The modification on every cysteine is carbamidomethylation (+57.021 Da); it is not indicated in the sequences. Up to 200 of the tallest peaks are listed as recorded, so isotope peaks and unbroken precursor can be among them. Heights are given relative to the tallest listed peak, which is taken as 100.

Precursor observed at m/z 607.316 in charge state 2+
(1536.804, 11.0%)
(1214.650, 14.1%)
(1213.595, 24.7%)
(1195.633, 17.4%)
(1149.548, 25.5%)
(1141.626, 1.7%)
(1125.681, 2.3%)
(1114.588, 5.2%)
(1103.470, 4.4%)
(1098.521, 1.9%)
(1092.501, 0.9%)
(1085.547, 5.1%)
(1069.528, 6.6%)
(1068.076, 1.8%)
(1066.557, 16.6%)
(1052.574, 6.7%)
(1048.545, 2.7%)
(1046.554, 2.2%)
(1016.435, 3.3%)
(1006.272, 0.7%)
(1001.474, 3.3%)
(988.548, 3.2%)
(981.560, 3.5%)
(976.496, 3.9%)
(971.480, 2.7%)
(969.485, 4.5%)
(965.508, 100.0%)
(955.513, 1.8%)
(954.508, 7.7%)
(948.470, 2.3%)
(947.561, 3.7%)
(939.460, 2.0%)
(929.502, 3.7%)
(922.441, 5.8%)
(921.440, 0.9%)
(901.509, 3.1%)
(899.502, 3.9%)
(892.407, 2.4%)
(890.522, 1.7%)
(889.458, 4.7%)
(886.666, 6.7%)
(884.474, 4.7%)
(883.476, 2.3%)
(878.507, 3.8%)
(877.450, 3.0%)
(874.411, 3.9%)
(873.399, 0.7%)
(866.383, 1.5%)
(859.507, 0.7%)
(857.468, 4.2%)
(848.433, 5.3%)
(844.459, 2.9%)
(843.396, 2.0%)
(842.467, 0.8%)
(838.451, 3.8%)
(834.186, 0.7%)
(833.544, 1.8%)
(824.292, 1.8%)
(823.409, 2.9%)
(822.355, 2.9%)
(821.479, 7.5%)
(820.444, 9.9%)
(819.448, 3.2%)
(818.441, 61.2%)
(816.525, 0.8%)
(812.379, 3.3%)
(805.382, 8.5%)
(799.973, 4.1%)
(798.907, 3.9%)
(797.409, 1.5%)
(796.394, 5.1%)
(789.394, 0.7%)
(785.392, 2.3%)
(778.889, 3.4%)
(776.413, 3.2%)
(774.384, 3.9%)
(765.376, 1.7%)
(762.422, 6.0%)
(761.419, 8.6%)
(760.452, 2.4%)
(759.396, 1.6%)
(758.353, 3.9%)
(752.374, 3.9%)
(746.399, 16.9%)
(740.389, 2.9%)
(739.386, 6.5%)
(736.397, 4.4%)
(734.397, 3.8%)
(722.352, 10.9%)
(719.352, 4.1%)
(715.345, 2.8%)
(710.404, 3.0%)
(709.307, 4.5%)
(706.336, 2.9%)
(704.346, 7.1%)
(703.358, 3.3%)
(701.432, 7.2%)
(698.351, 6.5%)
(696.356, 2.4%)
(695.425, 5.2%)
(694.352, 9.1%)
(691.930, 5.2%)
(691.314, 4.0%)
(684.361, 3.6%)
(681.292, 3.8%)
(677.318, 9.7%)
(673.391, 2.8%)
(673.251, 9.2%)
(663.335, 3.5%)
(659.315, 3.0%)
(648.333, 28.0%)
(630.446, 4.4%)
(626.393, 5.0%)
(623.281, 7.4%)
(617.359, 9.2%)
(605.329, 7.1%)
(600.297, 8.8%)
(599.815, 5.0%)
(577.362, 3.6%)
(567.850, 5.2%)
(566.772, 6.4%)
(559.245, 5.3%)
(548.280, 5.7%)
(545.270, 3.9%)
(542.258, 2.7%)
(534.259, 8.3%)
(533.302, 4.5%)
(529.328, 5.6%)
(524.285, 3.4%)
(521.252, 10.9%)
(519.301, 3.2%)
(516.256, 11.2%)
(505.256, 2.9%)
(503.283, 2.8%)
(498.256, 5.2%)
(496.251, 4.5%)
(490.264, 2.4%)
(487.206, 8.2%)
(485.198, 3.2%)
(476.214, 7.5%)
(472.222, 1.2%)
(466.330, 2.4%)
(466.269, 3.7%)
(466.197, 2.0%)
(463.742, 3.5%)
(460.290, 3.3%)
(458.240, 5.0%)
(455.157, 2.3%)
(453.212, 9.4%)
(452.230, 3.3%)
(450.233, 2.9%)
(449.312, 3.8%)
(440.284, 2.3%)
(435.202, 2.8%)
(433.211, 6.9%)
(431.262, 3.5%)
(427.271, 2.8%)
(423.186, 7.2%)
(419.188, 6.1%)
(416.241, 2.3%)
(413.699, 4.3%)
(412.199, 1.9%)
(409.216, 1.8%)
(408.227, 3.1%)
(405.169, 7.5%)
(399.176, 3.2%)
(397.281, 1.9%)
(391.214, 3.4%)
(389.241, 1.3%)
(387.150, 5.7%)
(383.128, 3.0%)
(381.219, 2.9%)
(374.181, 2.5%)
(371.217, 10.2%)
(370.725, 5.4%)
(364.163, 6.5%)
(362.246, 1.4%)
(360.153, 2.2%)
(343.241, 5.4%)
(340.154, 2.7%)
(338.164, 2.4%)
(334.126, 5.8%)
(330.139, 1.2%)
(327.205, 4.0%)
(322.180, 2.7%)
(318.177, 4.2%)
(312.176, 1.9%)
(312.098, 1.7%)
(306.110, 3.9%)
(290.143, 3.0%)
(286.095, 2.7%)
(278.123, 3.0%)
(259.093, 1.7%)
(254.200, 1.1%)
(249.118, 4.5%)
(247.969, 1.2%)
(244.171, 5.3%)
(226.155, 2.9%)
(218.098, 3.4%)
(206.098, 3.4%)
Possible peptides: {"FTFGLDW(kyn)VPK": "90%"}
Formula: C60H84N12O15
Share of listed intensity explained: 25%
Backbone bonds with an ion: 6 of 9
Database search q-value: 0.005
Protein match: Ubiquitin carboxyl-terminal hydrolase 5 (Usp5, P56399)
Organism: Mus musculus
What each peak is:
533.302 y4
648.333 y5
761.419 y6
818.441 y7
965.508 y8
1066.557 y9
453.212 b4
226.155 y2-H2O
1048.545 y9-H2O
435.202 b4-H2O
548.280 b5-H2O
433.211 internal-FGLD
476.214 internal-GLDW(kyn)
762.422 y6 M+1
819.448 y7 M+1

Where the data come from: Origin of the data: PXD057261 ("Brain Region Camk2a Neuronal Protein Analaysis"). In terms of species, the sample is from Mus musculus. Recorded for this sample: extract: BONCAT-labelled protein enrichment (DBCO beads). Proteins were subjected to digestion with trypsin. Instrument used: timsTOF Pro.